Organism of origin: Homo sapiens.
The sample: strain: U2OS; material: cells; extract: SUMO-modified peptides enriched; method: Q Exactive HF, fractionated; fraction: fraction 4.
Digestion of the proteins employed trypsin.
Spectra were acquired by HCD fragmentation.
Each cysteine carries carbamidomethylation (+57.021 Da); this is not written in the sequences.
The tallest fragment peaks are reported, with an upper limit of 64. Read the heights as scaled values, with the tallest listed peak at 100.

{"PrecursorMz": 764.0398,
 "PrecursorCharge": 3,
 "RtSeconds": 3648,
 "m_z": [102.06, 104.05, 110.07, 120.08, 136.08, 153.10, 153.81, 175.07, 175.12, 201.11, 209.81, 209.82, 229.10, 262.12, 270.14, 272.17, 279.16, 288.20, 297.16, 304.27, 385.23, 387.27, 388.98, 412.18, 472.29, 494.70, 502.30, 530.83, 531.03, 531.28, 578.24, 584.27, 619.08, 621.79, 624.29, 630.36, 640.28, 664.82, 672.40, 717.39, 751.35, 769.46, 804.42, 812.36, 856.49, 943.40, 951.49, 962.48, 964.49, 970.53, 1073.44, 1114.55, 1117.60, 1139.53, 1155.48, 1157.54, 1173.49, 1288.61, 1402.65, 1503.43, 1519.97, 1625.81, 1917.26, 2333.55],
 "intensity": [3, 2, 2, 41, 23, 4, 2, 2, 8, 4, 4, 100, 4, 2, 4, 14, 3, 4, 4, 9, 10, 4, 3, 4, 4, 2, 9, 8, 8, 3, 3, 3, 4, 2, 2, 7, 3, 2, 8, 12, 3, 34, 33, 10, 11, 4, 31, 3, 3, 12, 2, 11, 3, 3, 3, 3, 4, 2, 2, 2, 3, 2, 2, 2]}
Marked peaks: [(175.12, "y(1)"), (288.20, "y(2)"), (387.27, "y(3)"), (502.30, "y(4)"), (630.36, "y(5)"), (717.39, "y(6)"), (804.42, "y(7)"), (951.49, "y(8)"), (1114.55, "y(9)"), (1288.61, "y(11)"), (1402.65, "y(12)"), (175.07, "b(2)"), (531.28, "b(6)"), (270.14, "b(3)-H2O"), (1157.54, "b(12)-H2O"), (102.06, "E immonium"), (120.08, "F immonium"), (136.08, "Y immonium")]
Peptide: SSLSGVENLNSSYFSSQDVLR with an M+1 precursor - high; alternatively PMPAQDTAMETFNSPSLSLPR - very low
Chemical formula: C97H153N27O37
Backbone bonds with an ion: 13 of 20
Protein's organism: Homo sapiens
Observed mass: 2289.098 Da (M+1 peak)
Stretches of unproven order: L3-V6, E7-L9